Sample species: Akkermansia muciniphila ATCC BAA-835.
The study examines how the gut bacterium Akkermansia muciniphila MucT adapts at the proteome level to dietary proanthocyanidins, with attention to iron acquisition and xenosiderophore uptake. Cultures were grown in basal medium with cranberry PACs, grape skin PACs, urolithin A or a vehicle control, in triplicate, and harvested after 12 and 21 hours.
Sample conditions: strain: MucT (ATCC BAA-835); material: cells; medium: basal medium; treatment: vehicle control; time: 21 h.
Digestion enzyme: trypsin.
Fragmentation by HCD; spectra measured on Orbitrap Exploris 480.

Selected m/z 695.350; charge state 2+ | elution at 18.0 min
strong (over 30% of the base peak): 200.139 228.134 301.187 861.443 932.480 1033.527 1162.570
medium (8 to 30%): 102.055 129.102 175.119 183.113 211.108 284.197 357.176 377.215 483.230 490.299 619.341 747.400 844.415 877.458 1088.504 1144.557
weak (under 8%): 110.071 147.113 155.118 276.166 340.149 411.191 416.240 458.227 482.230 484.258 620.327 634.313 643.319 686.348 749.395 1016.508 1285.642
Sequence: NLETANQELTTR 99%
PTMs: none | Molecular formula: C56H96N18O23 | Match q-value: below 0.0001 | Protein: Two component, sigma54 specific, transcriptional regulator, Fis family (Amuc_0312, B2UMU8) | Location: 122-133 | Organism: Akkermansia muciniphila
Peaks accounted for:
| m/z | ion |
|---|---|
| 1033.527 | y9 |
| 1162.570 | y10 |
| 200.139 | a2 |
| 861.443 | y7 |
| 932.480 | y8 |
| 228.134 | b2 |
| 357.176 | b3 |
| 619.341 | y5 |
| 747.400 | y6 |
| 377.215 | y3 |
| 490.299 | y4 |
| 1144.557 | y10-H2O |
| 211.108 | b2-NH3 |
| 175.119 | y1 |
| 102.055 | imm E |
| 844.415 | y7-NH3 |
| 276.166 | y2 |
| 686.348 | parent-H2O 2+ |
| 340.149 | b3-NH3 |
| 1016.508 | y9-NH3 |
| 458.227 | b4 |